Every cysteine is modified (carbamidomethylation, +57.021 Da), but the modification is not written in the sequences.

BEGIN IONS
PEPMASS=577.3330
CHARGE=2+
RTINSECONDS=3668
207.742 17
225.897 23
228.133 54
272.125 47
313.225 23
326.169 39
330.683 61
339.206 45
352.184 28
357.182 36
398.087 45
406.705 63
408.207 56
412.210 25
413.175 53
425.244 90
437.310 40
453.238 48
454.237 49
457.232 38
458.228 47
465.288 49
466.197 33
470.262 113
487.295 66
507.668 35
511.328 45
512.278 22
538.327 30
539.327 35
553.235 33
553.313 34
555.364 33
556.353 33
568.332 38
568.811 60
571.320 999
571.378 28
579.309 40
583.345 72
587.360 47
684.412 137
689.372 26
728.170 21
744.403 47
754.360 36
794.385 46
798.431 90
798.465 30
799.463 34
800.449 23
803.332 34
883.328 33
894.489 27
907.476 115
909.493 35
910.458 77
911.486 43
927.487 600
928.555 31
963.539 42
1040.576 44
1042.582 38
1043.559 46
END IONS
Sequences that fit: {"LLENLPLEGR": 0.99}
Mods: none
Elemental formula: C51H88N14O16
Mass error: +1.0 ppm
Share of listed intensity explained: 51%
Cleavages seen: 4 of 9
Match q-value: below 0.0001
Protein: Heterodimeric methylmalonyl-CoA mutase small subunit (SAMN05444388_102651, A0A1M5JQI8)
Position in protein: 109-118
Residues the ladder does not order: E3-N4, P6-R10
Interpreted peaks: int(NL) at 228.133, b4-NH3 at 453.238, b4 at 470.262, y9-NH3^2 at 512.278, y5-H2O at 553.313, p-H2O^2 at 568.332, y5 at 571.320, b5 at 583.345, y6 at 684.412, y8-NH3 at 910.458, y8 at 927.487, y9 at 1040.576

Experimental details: Material from Flavobacterium johnsoniae was analysed. Recorded for this sample: medium: CYE medium. The protein sample was treated with trypsin for digestion. Acquisition instrument: timsTOF Pro.